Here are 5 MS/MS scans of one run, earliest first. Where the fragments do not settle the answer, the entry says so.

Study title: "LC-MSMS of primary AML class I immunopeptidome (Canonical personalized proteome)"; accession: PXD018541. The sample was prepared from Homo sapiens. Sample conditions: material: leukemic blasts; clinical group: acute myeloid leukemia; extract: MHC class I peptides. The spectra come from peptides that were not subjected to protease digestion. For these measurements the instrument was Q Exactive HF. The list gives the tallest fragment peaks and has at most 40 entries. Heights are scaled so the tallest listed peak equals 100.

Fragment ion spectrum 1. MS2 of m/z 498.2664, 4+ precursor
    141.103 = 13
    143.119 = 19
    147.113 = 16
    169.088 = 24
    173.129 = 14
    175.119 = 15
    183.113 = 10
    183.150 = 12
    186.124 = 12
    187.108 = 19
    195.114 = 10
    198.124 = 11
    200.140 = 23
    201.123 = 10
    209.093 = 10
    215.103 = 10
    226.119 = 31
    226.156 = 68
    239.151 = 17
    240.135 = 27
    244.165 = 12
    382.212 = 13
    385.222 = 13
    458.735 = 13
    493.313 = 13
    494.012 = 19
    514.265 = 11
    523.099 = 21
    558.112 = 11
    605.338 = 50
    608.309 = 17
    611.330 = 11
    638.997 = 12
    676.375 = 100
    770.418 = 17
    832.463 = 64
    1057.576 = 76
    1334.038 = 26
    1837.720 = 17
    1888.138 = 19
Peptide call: KQQEQKYPQGVASQRSK (prob. 0.99)
Error: -1.4 ppm | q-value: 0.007 | Protein match: Insulin-like growth factor 2 mRNA-binding protein 2 (IGF2BP2, Q9Y6M1)
Identified fragments:
* 147.113 = y1 +K
* 605.338 = y5
* 676.375 = y6 +A
* 832.463 = y8 +GV
* 1057.576 = y10 +PQ
* 385.222 = b3 +KQQ
* 514.265 = b4 +E
* 770.418 = b6 +QK
* 608.309 = b10++
* 239.151 = b2-H2O
* 240.135 = b2-NH3
* 458.735 = b7-NH3++
* 494.012 = p-NH3++++
* 198.124 = int(PQ-CO)
* 226.119 = int(PQ)
* 382.212 = int(PQGV)

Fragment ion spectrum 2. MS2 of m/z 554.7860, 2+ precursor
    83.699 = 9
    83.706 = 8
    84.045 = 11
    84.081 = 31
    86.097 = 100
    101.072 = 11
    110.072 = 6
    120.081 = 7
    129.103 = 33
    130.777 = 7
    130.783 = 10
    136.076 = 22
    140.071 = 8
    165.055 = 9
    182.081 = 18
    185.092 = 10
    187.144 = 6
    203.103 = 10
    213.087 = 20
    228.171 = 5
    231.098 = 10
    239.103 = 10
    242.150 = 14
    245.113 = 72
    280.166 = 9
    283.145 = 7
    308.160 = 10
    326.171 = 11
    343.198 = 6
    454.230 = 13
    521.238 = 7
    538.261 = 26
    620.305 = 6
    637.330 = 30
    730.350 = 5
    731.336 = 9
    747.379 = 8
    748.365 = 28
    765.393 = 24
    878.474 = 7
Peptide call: ETIQVKGNGY (prob. 0.99)
Error: +1.3 ppm | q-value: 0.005 | Protein match: Platelet-derived growth factor D (PDGFD, Q9GZP0)
Identified fragments:
* 182.081 = y1 +Y
* 239.103 = y2 +G
* 538.261 = y5 +KGN
* 637.330 = y6 +V
* 765.393 = y7 +Q
* 878.474 = y8 +I
* 231.098 = b2 +ET
* 521.238 = y5-NH3
* 620.305 = y6-NH3
* 748.365 = y7-NH3
* 213.087 = b2-H2O
* 326.171 = b3-H2O
* 454.230 = b4-H2O
* 203.103 = a2
* 228.171 = int(VK)
* 242.150 = int(IQ)
* 343.198 = int(TIQ)
* 84.045 = immonium E-H2O
* 84.081 = immonium K-NH3
* 86.097 = immonium L/I
* 101.072 = immonium Q
* 136.076 = immonium Y

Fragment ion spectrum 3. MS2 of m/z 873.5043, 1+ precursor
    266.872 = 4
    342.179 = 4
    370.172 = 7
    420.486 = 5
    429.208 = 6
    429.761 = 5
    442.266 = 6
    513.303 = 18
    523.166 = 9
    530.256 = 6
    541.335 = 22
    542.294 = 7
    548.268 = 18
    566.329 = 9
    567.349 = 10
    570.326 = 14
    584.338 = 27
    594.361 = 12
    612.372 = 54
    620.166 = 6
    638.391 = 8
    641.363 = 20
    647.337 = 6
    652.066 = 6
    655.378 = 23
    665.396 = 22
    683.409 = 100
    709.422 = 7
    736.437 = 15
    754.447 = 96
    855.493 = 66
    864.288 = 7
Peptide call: LLVSGAAAAT (prob. 0.95)
Error: +0.3 ppm | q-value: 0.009 | Protein match: Translocator protein (TSPO, P30536)
Identified fragments:
* 548.268 = y7
* 647.337 = y8 +V
* 541.335 = b6
* 612.372 = b7 +A
* 683.409 = b8 +A
* 754.447 = b9 +A
* 530.256 = y7-H2O
* 594.361 = b7-H2O
* 665.396 = b8-H2O
* 736.437 = b9-H2O
* 855.493 = p-H2O

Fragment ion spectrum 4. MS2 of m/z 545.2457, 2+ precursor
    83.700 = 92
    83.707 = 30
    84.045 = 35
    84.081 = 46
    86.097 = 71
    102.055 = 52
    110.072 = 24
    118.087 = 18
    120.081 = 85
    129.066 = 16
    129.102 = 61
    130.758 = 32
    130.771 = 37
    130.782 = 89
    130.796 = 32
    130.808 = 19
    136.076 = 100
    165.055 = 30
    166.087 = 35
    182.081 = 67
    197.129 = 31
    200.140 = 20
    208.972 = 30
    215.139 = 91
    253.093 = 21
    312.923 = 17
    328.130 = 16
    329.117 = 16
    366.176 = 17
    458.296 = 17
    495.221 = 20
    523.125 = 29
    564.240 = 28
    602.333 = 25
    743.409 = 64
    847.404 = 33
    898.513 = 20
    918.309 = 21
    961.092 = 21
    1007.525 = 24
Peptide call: unidentified

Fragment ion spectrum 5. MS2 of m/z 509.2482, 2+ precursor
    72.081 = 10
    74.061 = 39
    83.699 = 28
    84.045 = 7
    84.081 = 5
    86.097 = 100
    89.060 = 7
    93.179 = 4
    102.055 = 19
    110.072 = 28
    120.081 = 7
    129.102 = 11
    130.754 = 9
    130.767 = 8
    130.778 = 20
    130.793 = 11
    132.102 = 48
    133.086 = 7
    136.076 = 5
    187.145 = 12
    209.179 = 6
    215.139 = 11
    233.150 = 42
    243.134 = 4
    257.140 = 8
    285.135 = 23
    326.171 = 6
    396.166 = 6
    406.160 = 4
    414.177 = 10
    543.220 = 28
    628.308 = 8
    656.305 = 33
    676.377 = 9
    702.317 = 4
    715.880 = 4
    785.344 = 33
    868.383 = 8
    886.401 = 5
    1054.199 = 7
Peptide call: HFEELETI (prob. 0.95)
Error: +0.4 ppm | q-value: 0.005
Identified fragments:
* 132.102 = y1 +I
* 233.150 = y2 +T
* 285.135 = b2 +HF
* 414.177 = b3 +E
* 543.220 = b4 +E
* 656.305 = b5 +L
* 785.344 = b6 +E
* 886.401 = b7 +T
* 215.139 = y2-H2O
* 396.166 = b3-H2O
* 868.383 = b7-H2O
* 257.140 = a2
* 628.308 = a5
* 243.134 = int(EL)
* 406.160 = int(FEE)
* 74.061 = immonium T
* 84.045 = immonium E-H2O
* 86.097 = immonium L/I
* 102.055 = immonium E
* 110.072 = immonium H
* 120.081 = immonium F